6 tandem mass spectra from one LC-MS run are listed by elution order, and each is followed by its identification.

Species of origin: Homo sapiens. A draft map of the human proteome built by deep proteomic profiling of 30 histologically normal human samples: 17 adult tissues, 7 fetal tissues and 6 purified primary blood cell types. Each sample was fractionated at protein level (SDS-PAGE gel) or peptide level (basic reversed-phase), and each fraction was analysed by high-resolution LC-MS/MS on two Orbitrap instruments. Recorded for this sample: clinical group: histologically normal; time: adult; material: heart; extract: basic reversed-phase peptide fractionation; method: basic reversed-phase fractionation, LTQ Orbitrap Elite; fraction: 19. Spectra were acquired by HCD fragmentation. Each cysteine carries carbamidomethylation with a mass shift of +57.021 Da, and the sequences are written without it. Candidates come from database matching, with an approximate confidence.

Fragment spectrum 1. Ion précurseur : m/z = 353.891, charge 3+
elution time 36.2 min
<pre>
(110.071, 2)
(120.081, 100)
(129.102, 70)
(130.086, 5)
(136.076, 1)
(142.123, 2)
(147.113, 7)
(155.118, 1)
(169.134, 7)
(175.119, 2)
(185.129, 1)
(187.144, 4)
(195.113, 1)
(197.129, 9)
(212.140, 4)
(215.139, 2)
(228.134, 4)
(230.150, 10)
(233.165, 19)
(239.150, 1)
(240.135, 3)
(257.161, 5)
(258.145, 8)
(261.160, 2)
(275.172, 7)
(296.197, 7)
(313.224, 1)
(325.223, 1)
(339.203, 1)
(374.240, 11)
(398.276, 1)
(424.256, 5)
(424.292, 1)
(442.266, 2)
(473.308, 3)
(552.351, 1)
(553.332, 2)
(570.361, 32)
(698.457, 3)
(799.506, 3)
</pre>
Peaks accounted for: y1 +K 147.113, y2 +Q 275.172, y3 +V 374.240, y4 +V 473.308, y5 +P 570.361, y6 +K 698.457, y7 +T 799.506, b2 +FI 261.160, y1-H2O 129.102, y1-NH3 130.086, y2-H2O 257.161, y2-NH3 258.145, y5-NH3 553.332, a2 233.165, internal PV-CO 169.134, internal IT-CO 187.144, internal PV 197.129, internal TK-H2O 212.140, internal IT 215.139, internal VQ 228.134, internal TK 230.150, internal PVV 296.197, internal KPV 325.223, internal PVVQ 424.256, internal KPVV 424.292, imm F 120.081
Possible sequences:
1. FITKPVVQK [99%]
Mods: none

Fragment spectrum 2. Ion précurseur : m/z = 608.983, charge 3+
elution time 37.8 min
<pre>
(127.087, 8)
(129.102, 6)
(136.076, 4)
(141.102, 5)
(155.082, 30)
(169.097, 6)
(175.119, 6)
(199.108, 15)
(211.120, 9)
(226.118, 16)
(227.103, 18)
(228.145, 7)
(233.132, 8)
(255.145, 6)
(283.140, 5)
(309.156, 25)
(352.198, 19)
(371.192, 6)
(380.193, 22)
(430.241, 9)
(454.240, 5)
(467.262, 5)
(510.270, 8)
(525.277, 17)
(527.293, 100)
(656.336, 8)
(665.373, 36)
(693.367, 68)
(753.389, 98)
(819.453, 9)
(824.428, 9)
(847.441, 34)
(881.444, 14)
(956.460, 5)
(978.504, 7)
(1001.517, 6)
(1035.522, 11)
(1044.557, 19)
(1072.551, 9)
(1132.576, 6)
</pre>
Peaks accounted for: y1 +R 175.119, y4 +PSA 430.241, y5 +P 527.293, y6 +E 656.336, y7 +P 753.389, y8 +A 824.428, y9 +G 881.444, y10 +P 978.504, y11 +G 1035.522, y12 +P 1132.576, b2 +AR 228.145, b4 +PE 454.240, b5 +A 525.277, b7 +PA 693.367, b9 +PG 847.441, b11 +PG 1001.517, b12 +A 1072.551, y5-NH3 510.270, y5-H2O^2+ 255.145, b2-NH3 211.120, a7 665.373, a12 1044.557, internal PG-CO 127.087, internal AP-CO 141.102, internal PG 155.082, internal AP 169.097, internal PE-CO 199.108, internal APG 226.118, internal PE 227.103, internal GPGA 283.140, internal PGPG 309.156, internal PGPGA 380.193
Possible sequences:
1. ARPEAPAPGPGAPEPPSAR [99%]
Mods: none

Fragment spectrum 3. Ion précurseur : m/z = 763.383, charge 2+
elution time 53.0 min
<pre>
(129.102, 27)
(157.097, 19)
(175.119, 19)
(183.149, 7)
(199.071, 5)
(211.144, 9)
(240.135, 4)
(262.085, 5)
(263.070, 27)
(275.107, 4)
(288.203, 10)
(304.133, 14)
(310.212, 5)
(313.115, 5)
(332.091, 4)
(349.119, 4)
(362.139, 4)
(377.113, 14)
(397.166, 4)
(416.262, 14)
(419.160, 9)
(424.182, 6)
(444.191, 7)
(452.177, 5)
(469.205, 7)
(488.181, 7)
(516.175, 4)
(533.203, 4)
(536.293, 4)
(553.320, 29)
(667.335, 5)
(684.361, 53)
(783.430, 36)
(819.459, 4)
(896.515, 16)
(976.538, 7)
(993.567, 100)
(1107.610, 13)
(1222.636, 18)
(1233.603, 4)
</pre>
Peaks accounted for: y1 +R 175.119, y2 +L 288.203, y3 +Q 416.262, y4 +H 553.320, y5 +M 684.361, y6 +V 783.430, y7 +L 896.515, y8 +P 993.567, y9 +N 1107.610, y10 +D 1222.636, b2 +GV 157.097, b3 +M[Oxidation] 304.133, b4 +D 419.160, b5 +N 533.203, y4-NH3 536.293, y5-NH3 667.335, y8-NH3 976.538, b3-CH4SO 240.135, b5-CH4SO 469.205, b5-NH3 516.175, a2 129.102, internal PL-CO 183.149, internal PL 211.144, internal M[Oxidation]D 263.070, internal PLV 310.212, internal VM[Oxidation]D 362.139, internal M[Oxidation]DN 377.113, internal MHQ 397.166
Possible sequences:
1. GVM[Oxidation]DNPLVMHQLR [99%]
Mods: oxidation on M3

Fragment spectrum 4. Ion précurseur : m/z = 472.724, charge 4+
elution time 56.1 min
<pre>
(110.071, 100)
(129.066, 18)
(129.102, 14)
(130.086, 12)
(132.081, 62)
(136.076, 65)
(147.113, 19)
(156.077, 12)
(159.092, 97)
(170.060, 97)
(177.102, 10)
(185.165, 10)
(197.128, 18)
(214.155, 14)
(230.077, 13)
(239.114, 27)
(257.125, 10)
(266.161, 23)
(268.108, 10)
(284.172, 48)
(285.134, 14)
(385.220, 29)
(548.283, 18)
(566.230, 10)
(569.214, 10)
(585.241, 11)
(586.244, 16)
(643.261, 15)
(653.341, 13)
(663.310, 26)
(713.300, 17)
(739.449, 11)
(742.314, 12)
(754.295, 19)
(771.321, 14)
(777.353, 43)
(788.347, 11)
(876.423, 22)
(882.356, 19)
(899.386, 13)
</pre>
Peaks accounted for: y1 +K 147.113, y2 +H 284.172, y3 +T 385.220, y4 +Y 548.283, y5 +D 663.310, y6 +N 777.353, y7 +V 876.423, b4 586.244, b5 +G 643.261, b6 +Q 771.321, b7 +Q 899.386, y1-H2O 129.102, y1-NH3 130.086, y2-H2O 266.161, b6-NH3 754.295, b7-NH3 882.356, internal ND 230.077, internal TH 239.114, internal QQ 257.125, internal FH 285.134, imm H 110.071, imm Y 136.076, imm W 159.092
Possible sequences:
1. WFHDGQQIVNDYTHK [99%]
Mods: none

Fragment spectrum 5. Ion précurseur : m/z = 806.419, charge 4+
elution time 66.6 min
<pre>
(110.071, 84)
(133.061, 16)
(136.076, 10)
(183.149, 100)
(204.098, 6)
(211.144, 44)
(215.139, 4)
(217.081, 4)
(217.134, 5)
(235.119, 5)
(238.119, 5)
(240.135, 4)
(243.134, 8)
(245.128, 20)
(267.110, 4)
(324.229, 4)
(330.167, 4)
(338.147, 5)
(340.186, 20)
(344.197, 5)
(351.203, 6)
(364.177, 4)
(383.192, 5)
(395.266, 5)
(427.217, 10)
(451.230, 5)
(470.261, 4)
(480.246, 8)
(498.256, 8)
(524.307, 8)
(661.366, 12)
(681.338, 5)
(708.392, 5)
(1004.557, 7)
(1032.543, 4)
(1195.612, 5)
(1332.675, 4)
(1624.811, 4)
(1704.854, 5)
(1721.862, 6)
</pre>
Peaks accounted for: y1 +N 133.061, y2 +A 204.098, y15 1624.811, y16 +P 1721.862, b2 +PL 211.144, b3 +E 340.186, b4 +S 427.217, b5 +A 498.256, b7 +PI 708.392, b5-H2O 480.246, a2 183.149, a5 470.261, internal LE-CO 215.139, internal ES 217.081, internal PF-CO 217.134, internal HP 235.119, internal LE 243.134, internal PF 245.128, internal EH 267.110, internal PII 324.229, internal LES 330.167, internal AEH 338.147, internal PFV 344.197, internal APII 395.266, internal IAEH 451.230, internal PIIAE 524.307, internal PIIAEH 661.366, imm H 110.071, imm Y 136.076
Possible sequences:
1. PLESAPIIAEHPFVPPSAPTRPEVYHVSAN [90%]
Mods: none

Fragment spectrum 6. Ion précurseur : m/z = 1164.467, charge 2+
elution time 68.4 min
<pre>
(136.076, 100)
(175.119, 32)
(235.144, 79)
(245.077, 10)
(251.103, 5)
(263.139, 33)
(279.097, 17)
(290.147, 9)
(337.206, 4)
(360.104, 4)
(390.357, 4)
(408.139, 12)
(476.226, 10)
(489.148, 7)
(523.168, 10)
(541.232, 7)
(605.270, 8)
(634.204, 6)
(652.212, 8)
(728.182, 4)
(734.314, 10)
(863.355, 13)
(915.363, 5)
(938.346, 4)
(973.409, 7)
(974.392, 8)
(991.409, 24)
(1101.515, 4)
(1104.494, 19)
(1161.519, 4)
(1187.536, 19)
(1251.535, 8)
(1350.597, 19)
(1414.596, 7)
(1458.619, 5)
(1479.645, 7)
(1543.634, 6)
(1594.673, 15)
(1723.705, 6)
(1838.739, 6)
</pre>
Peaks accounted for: y1 +R 175.119, y2 +D 290.147, y3 +W 476.226, y4 +E 605.270, y5 +E 734.314, y6 +E 863.355, y7 +Q 991.409, y8 +I 1104.494, y9 +M[Oxidation] 1251.535, y10 +Y 1414.596, y11 +E 1543.634, b2 +YV 263.139, b4 +YD 541.232, y7-H2O 973.409, y7-NH3 974.392, y9-CH4SO 1187.536, y10-CH4SO 1350.597, y11-CH4SO 1479.645, y12-CH4SO 1594.673, y13-CH4SO 1723.705, y14-CH4SO 1838.739, a2 235.144, internal DE 245.077, internal YD-CO 251.103, internal YD 279.097, internal DED 360.104, internal YDE 408.139, internal DEDE 489.148, internal YDED 523.168, imm Y 136.076
Possible sequences:
1. YVYDEDEYM[Oxidation]IQEEEWDR [99%]
Mods: oxidation on M9